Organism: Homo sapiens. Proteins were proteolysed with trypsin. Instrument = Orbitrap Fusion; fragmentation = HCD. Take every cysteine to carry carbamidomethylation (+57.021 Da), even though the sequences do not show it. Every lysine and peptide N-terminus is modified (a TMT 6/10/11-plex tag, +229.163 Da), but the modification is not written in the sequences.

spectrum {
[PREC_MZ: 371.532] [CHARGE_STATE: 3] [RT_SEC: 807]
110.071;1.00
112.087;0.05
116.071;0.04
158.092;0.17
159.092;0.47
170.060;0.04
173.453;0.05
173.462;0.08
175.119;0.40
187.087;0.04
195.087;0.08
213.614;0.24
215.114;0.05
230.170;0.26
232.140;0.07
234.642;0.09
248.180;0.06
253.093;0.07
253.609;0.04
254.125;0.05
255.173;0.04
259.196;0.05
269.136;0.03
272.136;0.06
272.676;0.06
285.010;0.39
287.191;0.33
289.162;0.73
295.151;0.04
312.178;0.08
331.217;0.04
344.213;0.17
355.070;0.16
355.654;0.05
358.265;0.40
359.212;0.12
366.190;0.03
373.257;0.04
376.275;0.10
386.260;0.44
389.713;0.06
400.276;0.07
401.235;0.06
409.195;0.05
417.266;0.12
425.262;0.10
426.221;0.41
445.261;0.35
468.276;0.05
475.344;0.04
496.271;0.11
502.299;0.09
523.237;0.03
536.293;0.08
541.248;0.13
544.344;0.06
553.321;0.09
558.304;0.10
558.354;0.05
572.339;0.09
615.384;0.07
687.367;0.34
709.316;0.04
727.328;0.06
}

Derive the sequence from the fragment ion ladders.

The precursor appears at m/z 371.532 with charge 3+; its neutral mass is 1111.574 Da.

The y ions, taken from the C-terminus, build up from water plus a proton (19.018):
y1 175.119: +156.101 = R
y2 232.140: +57.021 = G
y3 289.162: +57.022 = G
y4 426.221: +137.059 = H
y5 541.248: +115.027 = D
y6 727.328: +186.080 = W
Spacing between the final y ion and MH+: 385.25 = possibly R, or G + V, after taking off the terminal +229.16 (order not shown)

b ladder as read from the N-terminus, with a proton (1.007) as the base:
b1 287.191: +286.184 = G with the terminal +229.16
b2 386.260: +99.069 = V
b3 572.339: +186.079 = W
b4 687.367: +115.028 = D

Calculated mass 1111.573 Da; matched peptide GVWDHGGR.

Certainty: 0.99
Marked peaks:
110.071 → imm. H
289.162 → y(3)
159.092 → imm. W
386.260 → b(2)
426.221 → y(4)
175.119 → y(1)
358.265 → a(2)
687.367 → b(4)
287.191 → b(1)
230.170 → whole tag
213.614 → y(4)++
158.092 → y(1)-NH3
541.248 → y(5)
572.339 → b(3)
195.087 → int(HG)
232.140 → y(2)
253.093 → int(DH)
544.344 → a(3)
272.136 → y(3)-NH3
727.328 → y(6)
355.654 → y(6)-NH3++
259.196 → a(1)
112.087 → imm. R-NH3
409.195 → y(4)-NH3
215.114 → y(2)-NH3
709.316 → y(6)-H2O
523.237 → y(5)-H2O